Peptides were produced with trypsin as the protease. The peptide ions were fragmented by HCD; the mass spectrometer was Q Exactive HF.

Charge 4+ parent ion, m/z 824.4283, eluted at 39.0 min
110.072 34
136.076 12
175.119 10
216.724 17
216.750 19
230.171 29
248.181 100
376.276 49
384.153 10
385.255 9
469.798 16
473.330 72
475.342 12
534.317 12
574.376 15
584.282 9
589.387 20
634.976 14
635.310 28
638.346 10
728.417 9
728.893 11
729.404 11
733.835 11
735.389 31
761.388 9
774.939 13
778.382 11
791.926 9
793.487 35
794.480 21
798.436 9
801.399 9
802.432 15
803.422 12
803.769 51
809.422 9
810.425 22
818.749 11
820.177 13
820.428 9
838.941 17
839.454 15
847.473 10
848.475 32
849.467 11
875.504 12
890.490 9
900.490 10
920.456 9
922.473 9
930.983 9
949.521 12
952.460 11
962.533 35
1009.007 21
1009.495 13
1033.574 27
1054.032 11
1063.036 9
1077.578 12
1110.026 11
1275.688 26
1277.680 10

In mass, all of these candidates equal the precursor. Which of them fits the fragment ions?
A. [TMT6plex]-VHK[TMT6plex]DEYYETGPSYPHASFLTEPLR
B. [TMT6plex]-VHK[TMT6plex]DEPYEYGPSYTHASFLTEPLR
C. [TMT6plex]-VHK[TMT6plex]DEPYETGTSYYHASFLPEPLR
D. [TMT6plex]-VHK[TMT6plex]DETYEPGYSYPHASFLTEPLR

B fits best. Matched b and y ion counts: 10 for A, 15 for B, 5 for C and 10 for D.

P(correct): 99%
Peaks accounted for:
| m/z | ion |
|---|---|
| 962.533 | y8 |
| 110.072 | imm. H |
| 230.171 | intact tag |
| 1033.574 | y9 |
| 810.425 | b9^2 |
| 838.941 | b10^2 |
| 469.798 | b4^2 |
| 820.177 | prec-NH3^4 |
| 875.504 | y7 |
| 534.317 | b5^2 |
| 136.076 | imm. Y |
| 728.893 | b8^2 |
| 778.382 | b16^3 |
| 1054.032 | b14-H2O^2 |
| 175.119 | y1 |
| 820.428 | prec-NH3^4 iso1 |
| 1063.036 | b14^2 |
| 385.255 | y3 |
| 801.399 | y14-NH3^2 |
| 922.473 | b12-NH3^2 |
| 728.417 | y6 |
| 761.388 | y13^2 |
| 930.983 | b12^2 |